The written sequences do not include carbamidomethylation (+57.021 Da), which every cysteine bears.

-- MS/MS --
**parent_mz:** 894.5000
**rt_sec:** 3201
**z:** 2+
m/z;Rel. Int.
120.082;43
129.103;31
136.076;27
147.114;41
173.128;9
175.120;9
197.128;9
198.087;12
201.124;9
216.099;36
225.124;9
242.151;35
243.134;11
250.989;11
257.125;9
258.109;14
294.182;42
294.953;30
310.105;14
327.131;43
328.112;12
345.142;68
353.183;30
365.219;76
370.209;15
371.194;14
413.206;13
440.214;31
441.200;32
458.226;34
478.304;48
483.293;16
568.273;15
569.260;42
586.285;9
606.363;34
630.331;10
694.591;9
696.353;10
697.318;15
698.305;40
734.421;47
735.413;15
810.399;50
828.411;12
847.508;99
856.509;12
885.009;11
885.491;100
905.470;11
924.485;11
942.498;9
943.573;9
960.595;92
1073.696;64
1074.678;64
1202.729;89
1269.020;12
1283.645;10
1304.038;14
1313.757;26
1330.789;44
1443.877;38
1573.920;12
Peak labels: 147.114 (y1 +K), 294.182 (y2 +F), 365.219 (y3 +A), 478.304 (y4 +I), 606.363 (y5 +Q), 734.421 (y6 +Q), 847.508 (y7 +L), 960.595 (y8 +I), 1202.729 (y10 +Q(deam)L), 1330.789 (y11 +Q), 216.099 (b2 +QS), 345.142 (b3 +E), 458.226 (b4 +L), 586.285 (b5 +Q), 828.411 (b7 +Q(deam)L), 129.103 (y1-H2O), 943.573 (y8-NH3), 1313.757 (y11-NH3), 198.087 (b2-H2O), 327.131 (b3-H2O), 328.112 (b3-NH3), 440.214 (b4-H2O), 441.200 (b4-NH3), 568.273 (b5-H2O), 569.260 (b5-NH3), 697.318 (b6-H2O), 698.305 (b6-NH3), 810.399 (b7-H2O), 885.491 (precursor-H2O^2), 225.124 (int. EL-H2O), 242.151 (int. LQ), 243.134 (int. EL), 257.125 (int. QQ), 258.109 (int. QQ(deam)), 353.183 (int. ELQ-H2O), 370.209 (int. LQQ), 371.194 (int. ELQ), 483.293 (int. ILQQ), 120.082 (immonium F)
Likeliest peptide: QSELQQ(deam)LILQQIAFK
P(correct): 0.99
Close rivals: none close
Chemical formula: C81H134N20O25
Monoisotopic mass: 1786.9829 Da
Precursor mass error: +1.4 ppm
Share of listed intensity explained: 76%
Source protein: Transcription factor Dp family member 3 (TFDP3, Q5H9I0)
Protein's organism: Homo sapiens
Precursor neutral mass: 1786.985 Da
Residues whose order the peaks leave open: Q1-S2, Q6-L7

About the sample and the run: The sample comes from Homo sapiens. The enzyme used for digestion was trypsin. Fragmented by HCD.